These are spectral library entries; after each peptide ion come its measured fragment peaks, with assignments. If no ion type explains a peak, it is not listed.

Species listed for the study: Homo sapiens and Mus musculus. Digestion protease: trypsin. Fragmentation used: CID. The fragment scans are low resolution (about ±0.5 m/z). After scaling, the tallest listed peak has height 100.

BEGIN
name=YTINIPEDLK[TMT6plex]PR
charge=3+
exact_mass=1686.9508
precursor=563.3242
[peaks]
237.11   5 "a2"; 247.09   3 "b2-H2O"; 265.01   9 "b2"; 360.16   7 "b3-H2O"; 371.77   4 "y4²⁺"; 475.37   13 "y10³⁺"; 492.26   5 "b4"; 542.40   100 "y7²⁺"; 557.24   10 "p-H2O³⁺"; 587.27   6 "b5-H2O"
588.28   7 "b5-NH3"; 598.92   22 "y8²⁺"; 605.22   9 "b5"; 606.27   2 "b5+i"; 655.90   54 "y9²⁺"; 712.57   79 "y10²⁺"; 762.97   8 "y11²⁺"
END
Estimated confidence: 99%

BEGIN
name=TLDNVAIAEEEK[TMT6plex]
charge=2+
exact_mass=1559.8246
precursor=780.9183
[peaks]
376.25   15 "y1"; 505.30   16 "y2"; 515.39   4 "a5"; 525.32   5 "b5-H2O"; 526.19   9 "b5-NH3"; 543.17   13 "b5"; 596.27   10 "b6-H2O"; 597.26   10 "b6-NH3"; 614.36   8 "b6"; 634.28   27 "y3"
673.88   5 "y10²⁺"; 699.43   5 "a7"; 709.25   9 "b7-H2O"; 710.32   22 "b7-NH3"; 727.51   35 "b7"; 745.28   6 "y4-H2O"; 763.45   49 "y4"; 771.96   18 "p-H2O²⁺"; 798.25   9 "b8"; 834.38   100 "y5"
835.30   4 "y5+i"; 909.57   6 "b9-H2O"; 927.47   7 "b9"; 947.44   27 "y6"; 1018.54   52 "y7"; 1019.46   4 "y7+i"; 1056.49   6 "b10"; 1117.57   6 "y8"; 1185.73   10 "b11"
END
Estimated confidence: 99%